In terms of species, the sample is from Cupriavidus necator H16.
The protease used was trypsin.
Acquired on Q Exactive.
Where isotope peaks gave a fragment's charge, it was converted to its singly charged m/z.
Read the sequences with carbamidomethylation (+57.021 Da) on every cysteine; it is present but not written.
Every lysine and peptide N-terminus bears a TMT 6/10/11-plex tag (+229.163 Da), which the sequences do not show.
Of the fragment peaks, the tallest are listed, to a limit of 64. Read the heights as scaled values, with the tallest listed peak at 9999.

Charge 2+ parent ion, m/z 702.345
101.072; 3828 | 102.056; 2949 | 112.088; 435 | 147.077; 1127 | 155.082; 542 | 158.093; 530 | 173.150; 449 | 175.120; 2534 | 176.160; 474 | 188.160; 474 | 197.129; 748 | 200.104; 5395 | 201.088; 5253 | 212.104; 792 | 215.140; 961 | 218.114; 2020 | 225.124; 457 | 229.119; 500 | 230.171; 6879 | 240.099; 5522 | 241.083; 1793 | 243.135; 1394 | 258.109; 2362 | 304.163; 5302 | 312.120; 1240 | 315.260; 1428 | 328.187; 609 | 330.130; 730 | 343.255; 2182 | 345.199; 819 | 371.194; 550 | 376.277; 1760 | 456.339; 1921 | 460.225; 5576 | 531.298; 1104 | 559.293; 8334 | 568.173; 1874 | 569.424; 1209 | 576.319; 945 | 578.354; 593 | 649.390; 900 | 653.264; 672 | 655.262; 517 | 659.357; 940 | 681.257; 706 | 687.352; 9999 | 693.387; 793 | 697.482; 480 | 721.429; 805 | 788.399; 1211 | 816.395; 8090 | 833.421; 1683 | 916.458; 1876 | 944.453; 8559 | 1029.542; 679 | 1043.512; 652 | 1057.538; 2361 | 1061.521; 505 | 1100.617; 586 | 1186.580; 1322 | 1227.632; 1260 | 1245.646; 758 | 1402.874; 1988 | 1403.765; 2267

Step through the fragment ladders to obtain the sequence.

Precursor neutral mass is 1402.675 Da (m/z 702.345, charge state 2+).

From the N-terminus, the b series, with one proton (1.007) as its origin:
b1 345.199: +344.192 = D with the terminal +229.16
b2 460.225: +115.026 = D
b3 559.293: +99.068 = V
b4 687.352: +128.059 = Q
b5 816.395: +129.043 = E
b6 944.453: +128.058 = Q
b7 1057.538: +113.085 = L/I
b8 1186.580: +129.042 = E
(MH+ - H2O) less the final b ion: 199.09 = a gap consistent with A + Q

What the steps support is DDVQEQLE<199.09>; they leave the rest open. Leu and Ile weigh the same, so both are written L.

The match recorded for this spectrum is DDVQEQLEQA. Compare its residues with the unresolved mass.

QA weighs 199.096, for the gap of 199.09.
Peptide mass: 1402.678 Da (calculated).

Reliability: near certain
Peak identities:
101.07	imm. Q
102.06	imm. E
200.10	y2-H2O
201.09	y2-NH3
215.14	internal-LE-CO
218.11	y2
225.12	internal-LE-H2O
230.17	whole tag
240.10	internal-QE-H2O
243.14	internal-LE
258.11	internal-QE
330.13	y3-NH3
345.20	b1
371.19	internal-EQL
460.23	b2
531.30	a3
559.29	b3
659.36	a4
687.35	b4
788.40	a5
816.40	b5
916.46	a6
944.45	b6
1029.54	a7
1057.54	b7
1186.58	b8